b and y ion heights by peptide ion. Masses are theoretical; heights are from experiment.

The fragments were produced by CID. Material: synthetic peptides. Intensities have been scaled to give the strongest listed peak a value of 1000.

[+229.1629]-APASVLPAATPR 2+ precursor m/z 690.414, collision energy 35
272.172,30 (y2)
301.207,390 (b1)
398.260,10 (b2)
469.297,40 (b3)
556.329,60 (b4)
612.346,200 (y6)
655.398,130 (b5)
725.430,90 (y7)
768.482,270 (b6)
824.499,50 (y8)
911.531,80 (y9)
936.572,30 (b8)
982.568,40 (y10)
1007.609,50 (b9)
1079.621,1000 (y11)
1108.656,60 (b10)
1205.709,10 (b11)

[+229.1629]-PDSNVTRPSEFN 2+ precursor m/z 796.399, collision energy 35
442.250,1000 (b2)
500.275,250 (b7^2+)
529.282,40 (b3)
575.778,160 (y10^2+)
592.317,60 (b9^2+)
593.257,140 (y5)
643.325,320 (b4)
656.838,540 (b10^2+)
730.373,340 (b11^2+)
742.393,280 (b5)
749.358,60 (y6)
843.441,120 (b6)
850.405,100 (y7)
949.474,60 (y8)
999.542,190 (b7)
1063.517,60 (y9)
1150.549,860 (y10)
1265.576,30 (y11)
1312.669,10 (b10)

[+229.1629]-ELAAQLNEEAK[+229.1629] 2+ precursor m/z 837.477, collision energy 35
359.213,600 (b1)
376.276,350 (y1)
447.313,580 (y2)
472.297,600 (b2)
543.334,890 (b3)
576.355,470 (y3)
614.371,710 (b4)
658.375,10 (y10^2+)
705.398,280 (y4)
742.430,1000 (b5)
819.441,810 (y5)
855.514,460 (b6)
932.525,760 (y6)
969.557,250 (b7)
1060.584,530 (y7)
1098.599,370 (b8)
1131.621,940 (y8)
1202.658,710 (y9)
1227.642,580 (b9)
1298.679,400 (b10)
1315.742,530 (y10)

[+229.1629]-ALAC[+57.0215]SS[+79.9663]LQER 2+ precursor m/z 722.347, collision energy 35
301.207,250 (b1)
304.162,130 (y2)
356.655,40 (y5^2+)
400.171,20 (y6^2+)
414.291,300 (b2)
432.220,210 (y3)
480.186,60 (y7^2+)
485.328,440 (b3)
515.705,140 (y8^2+)
545.304,1000 (y4)
572.247,70 (y9^2+)
645.359,360 (b4)
712.303,100 (y5)
732.391,260 (b5)
799.335,80 (y6)
899.390,40 (b6)
959.365,80 (y7)
1012.474,100 (b7)
1030.402,160 (y8)
1140.532,140 (b8)
1143.486,150 (y9)
1269.575,410 (b9)

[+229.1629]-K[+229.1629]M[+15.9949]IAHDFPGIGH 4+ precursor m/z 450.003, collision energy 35
156.077,70 (y1)
213.098,40 (y2)
240.632,170 (y5^2+)
314.166,30 (y6^2+)
326.182,20 (y3)
352.553,110 (b5^3+)
367.735,20 (b2^2+)
383.204,80 (y4)
390.895,1000 (b6^3+)
424.277,80 (b3^2+)
439.918,230 (b7^3+)
440.209,450 (y8^2+)
459.796,110 (b4^2+)
472.269,50 (b8^3+)
480.257,500 (y5)
491.276,70 (b9^3+)
528.325,160 (b5^2+)
528.971,30 (b10^3+)
532.270,10 (y10^2+)
547.978,230 (b11^3+)
585.839,330 (b6^2+)
627.325,100 (y6)
659.373,410 (b7^2+)
736.410,30 (b9^2+)
742.352,30 (y7)